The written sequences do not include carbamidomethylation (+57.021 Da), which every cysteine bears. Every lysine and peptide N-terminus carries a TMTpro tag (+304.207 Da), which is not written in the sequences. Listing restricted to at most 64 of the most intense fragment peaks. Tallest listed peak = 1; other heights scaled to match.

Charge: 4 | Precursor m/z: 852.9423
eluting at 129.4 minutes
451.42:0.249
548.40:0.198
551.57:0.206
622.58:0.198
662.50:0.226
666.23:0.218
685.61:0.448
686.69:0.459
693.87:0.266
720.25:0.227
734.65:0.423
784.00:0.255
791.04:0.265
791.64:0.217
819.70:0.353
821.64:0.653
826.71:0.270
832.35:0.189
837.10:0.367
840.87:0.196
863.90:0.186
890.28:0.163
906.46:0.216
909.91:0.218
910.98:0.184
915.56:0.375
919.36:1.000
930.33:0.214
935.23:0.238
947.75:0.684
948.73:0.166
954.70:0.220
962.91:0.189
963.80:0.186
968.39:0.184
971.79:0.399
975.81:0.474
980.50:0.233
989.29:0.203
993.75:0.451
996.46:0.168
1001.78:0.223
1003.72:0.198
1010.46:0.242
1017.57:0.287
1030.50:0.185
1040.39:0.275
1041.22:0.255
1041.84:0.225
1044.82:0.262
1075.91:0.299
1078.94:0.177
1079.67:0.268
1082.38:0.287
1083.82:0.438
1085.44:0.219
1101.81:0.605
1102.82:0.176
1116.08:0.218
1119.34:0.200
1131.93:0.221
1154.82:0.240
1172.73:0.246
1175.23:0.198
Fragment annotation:
mz,ion
548.40,y4
685.61,y5 +H
915.56,y7 +DD
1044.82,y8 +E
1101.81,y9 +G
1172.73,y10 +A
971.79,y17++
1040.39,y18++ +H
1075.91,y19++ +A
821.64,y22+++ +LAQ
662.50,b3 +VEE
947.75,b6 +LGD
1131.93,b8 +LA
734.65,b11++ +QAH
919.36,b14++ +IQQ
975.81,b15++ +L
1083.82,b17++ +SE
1119.34,b18++ +A
1154.82,b19++ or y10-H2O
948.73,b6 13C
1102.82,y9 13C
First choice: VEELGDLAQAHIQQLSEAAGEDDHFLIR (99%)
Modified residues: only the fixed ones
Calculated mass: 3407.7282 Da
Precursor mass error: +3.5 ppm
Bond coverage: 15 of 27
Protein match: RAB7A-interacting MON1-CCZ1 complex subunit 1 (RIMOC1, A6NDU8)
Position in protein: 12-39

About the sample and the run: The biological material was derived from Homo sapiens. Experimental condition: strain: Ramos; material: cells. Digest: trypsin. Fragmentation was carried out by CID. The fragment scans are low resolution (about ±0.5 m/z).